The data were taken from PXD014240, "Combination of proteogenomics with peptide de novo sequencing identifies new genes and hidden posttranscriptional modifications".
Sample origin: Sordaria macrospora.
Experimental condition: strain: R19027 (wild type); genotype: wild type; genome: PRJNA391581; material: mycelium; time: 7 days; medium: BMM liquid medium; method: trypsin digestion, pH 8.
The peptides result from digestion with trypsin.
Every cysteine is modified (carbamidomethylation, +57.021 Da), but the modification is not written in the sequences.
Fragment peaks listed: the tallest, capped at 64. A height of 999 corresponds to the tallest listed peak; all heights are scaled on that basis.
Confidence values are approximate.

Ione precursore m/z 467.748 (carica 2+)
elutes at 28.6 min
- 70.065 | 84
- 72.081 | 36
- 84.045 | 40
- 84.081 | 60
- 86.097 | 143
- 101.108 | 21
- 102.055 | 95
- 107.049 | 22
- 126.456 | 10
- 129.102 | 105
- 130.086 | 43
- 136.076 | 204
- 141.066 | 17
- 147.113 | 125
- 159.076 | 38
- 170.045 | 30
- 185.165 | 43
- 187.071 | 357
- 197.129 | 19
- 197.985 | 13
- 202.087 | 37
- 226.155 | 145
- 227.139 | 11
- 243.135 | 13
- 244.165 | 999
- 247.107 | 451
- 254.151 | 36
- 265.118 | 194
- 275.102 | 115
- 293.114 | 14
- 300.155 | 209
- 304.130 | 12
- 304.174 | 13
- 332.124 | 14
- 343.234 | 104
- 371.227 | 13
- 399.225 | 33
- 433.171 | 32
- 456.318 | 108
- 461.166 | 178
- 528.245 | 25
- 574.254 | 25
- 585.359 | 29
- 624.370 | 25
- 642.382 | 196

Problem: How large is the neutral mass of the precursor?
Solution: Neutral mass: 933.481 Da; formula: (m/z − 1.00728) × 2.

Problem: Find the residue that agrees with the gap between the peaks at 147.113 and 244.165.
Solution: The observed gap, 97.052, agrees with the residue mass of proline (P), 97.053.

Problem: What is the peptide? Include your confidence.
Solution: EYGELVPK (0.99)

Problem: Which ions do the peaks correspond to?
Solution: 147.11 is y1; 244.17 is y2; 343.23 is y3; 456.32 is y4; 585.36 is y5; 642.38 is y6; 293.11 is b2; 129.10 is y1-18; 130.09 is y1-17; 226.16 is y2-18; 227.14 is y2-17; 624.37 is y6-18; 275.10 is b2-18; 332.12 is b3-18; 461.17 is b4-18; 574.25 is b5-18; 102.06 is a1; 265.12 is a2; 159.08 is GE-28 internal; 187.07 is GE internal; 197.13 is VP internal; 243.14 is EL internal; 300.16 is GEL internal; 399.23 is GELV internal; 70.07 is P immonium; 72.08 is V immonium; 84.05 is E-18 immonium; 84.08 is K-17 immonium; 86.10 is L/I immonium; 101.11 is K immonium; 136.08 is Y immonium

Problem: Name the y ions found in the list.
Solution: y1, y2, y3, y4, y5 and y6.